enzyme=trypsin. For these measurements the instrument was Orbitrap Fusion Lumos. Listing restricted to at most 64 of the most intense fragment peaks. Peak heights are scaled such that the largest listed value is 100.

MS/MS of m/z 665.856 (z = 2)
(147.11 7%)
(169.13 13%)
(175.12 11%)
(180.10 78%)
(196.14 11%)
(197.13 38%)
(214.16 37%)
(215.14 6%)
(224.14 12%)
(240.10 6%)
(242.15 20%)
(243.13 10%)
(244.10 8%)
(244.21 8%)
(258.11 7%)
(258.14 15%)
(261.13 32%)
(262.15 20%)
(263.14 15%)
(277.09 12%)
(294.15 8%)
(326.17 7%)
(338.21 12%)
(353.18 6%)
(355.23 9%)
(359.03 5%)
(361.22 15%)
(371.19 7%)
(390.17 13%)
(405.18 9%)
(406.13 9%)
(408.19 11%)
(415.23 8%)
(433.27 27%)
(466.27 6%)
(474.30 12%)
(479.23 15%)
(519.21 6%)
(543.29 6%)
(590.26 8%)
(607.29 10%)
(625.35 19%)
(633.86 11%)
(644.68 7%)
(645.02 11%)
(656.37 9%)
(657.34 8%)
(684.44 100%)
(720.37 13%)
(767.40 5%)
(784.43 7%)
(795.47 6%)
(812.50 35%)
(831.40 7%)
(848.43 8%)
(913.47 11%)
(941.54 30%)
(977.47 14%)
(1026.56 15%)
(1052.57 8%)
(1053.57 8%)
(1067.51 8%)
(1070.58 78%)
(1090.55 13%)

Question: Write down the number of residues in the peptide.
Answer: Residues: 11.

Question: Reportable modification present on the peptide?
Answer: Yes: oxidation on M2.

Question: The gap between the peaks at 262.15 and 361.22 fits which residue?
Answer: It works out to 99.07, which fits valine (V) (residue mass 99.07).

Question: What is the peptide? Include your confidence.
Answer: {"LM[+15.9949]EEQPLLVSR": "high"}

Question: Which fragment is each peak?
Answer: y1+ 175.12 | b2-CH4SO+ 197.13 | b2+ 261.13 | y2+ 262.15 | b3-CH4SO+ 326.17 | y3+ 361.22 | b3+ 390.17 | internal M[+15.9949]EE 406.13 | y4+ 474.30 | b4+ 519.21 | prec-CH4SO++ 633.86 | prec-NH3++ 657.34 | y6+ 684.44 | y7-NH3+ 795.47 | y7+ 812.50 | y8+ 941.54 | y9-H2O+ 1052.57 | y9-NH3+ 1053.57 | y9+ 1070.58

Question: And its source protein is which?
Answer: 26s protease regulatory subunit (EHI_052050, C4M846), residues 73 to 83; it is shared, with other genes numbering 1.

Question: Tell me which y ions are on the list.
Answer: y1, y2, y3, y4, y6, y7, y8 and y9.

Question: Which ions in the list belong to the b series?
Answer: b2, b3 and b4.

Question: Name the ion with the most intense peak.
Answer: m/z: 684.44 | Ion: y6+ | Description: the last 6 residues (PLLVSR), charge 1+